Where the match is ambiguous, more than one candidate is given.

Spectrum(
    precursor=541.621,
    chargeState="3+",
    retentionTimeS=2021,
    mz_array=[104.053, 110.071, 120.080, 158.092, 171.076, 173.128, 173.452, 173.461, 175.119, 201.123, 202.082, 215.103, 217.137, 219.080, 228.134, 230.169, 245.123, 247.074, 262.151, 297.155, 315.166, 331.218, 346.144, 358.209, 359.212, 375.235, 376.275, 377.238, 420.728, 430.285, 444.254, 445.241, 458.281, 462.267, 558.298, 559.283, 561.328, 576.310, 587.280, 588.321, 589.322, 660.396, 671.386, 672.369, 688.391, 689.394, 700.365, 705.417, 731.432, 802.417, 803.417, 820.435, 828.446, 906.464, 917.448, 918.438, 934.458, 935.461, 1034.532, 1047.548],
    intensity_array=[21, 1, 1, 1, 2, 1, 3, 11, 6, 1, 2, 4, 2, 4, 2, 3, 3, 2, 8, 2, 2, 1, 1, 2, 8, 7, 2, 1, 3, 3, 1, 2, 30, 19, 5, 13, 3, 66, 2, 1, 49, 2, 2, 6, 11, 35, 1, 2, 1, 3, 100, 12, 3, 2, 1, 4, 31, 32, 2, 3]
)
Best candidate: [TMT6plex]-EVMVN[Deamidated]MLNSLSR, very high
Modified residues: a TMT 6/10/11-plex tag on the N-terminus and deamidation on N5
Intensity explained: 93%
Bonds covered: 11 of 11
Protein: Sperm microtubule inner protein 6 (SPMIP6, Q8NCR6)
Location: 160-171
Species: Homo sapiens
Precursor neutral mass: 1621.841 Da
Interpreted peaks: 803.417 b5+ | 576.310 y5+ | 589.322 b3+ | 689.394 y6+ | 935.461 y8+ | 934.458 b6+ | 458.281 b2+ | 104.053 immonium M | 462.267 y4+ | 559.283 y5-NH3+ | 820.435 y7+ | 688.391 b4+ | 359.212 b1+ | 262.151 y2+ | 375.235 y3+ | 175.119 y1+ | 672.369 y6-NH3+ | 558.298 y5-H2O+ | 215.103 int VN[Deamidated] | 918.438 y8-NH3+ | 219.080 int N[Deamidated]M-CO | 245.123 y2-NH3+ | 430.285 a2+ | 802.417 y7-H2O+ | 561.328 a3+ | 230.169 tag ion | 1047.548 b7+ | 315.166 int LNS | 202.082 int NS | 228.134 int LN | 906.464 a6+ | 445.241 y4-NH3+ | 1034.532 y9+ | 247.074 int N[Deamidated]M | 297.155 int LNS-H2O | 660.396 a4+ | 671.386 y6-H2O+ | 358.209 y3-NH3+ | 158.092 y1-NH3+ | 201.123 int SL | 331.218 a1+ | 346.144 int MVN[Deamidated] | 444.254 y4-H2O+ | 173.128 int SL-CO

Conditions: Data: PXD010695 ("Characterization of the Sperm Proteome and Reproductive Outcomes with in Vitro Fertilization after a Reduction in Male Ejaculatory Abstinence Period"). The biological source of the sample is Homo sapiens. Conditions of this sample: material: sperm from semen; clinical group: normal. Cleavage enzyme: trypsin. Fragmentation was carried out by HCD, with Orbitrap Fusion as the instrument.